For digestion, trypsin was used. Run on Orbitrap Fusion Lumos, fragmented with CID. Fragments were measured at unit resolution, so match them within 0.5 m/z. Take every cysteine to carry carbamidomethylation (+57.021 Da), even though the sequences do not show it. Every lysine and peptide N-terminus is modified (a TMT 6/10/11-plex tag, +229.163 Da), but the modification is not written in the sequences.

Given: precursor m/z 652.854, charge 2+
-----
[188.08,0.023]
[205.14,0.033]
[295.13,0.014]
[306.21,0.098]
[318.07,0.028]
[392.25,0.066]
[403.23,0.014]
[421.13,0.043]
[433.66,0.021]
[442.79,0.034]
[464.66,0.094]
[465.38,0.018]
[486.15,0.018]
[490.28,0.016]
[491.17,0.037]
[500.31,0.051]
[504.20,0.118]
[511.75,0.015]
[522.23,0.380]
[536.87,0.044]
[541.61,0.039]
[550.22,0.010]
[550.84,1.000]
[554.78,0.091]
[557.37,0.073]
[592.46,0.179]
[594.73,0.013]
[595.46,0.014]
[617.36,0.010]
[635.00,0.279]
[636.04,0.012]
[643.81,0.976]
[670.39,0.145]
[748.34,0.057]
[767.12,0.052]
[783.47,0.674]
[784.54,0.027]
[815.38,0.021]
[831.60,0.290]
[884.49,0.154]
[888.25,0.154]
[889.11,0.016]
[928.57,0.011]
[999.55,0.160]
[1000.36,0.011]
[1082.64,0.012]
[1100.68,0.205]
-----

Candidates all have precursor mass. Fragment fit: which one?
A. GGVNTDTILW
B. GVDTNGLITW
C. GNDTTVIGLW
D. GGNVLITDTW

Best fit: D

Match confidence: 99%
Explained peaks:
* 188.08 = y1-NH3
* 205.14 = y1
* 306.21 = y2
* 421.13 = y3
* 504.20 = y4-H2O
* 522.23 = y4
* 557.37 = b4
* 643.81 = p-H2O²⁺
* 670.39 = b5
* 748.34 = y6
* 783.47 = b6
* 784.54 = b6 iso1
* 884.49 = b7
* 999.55 = b8
* 1000.36 = b8 iso1
* 1100.68 = b9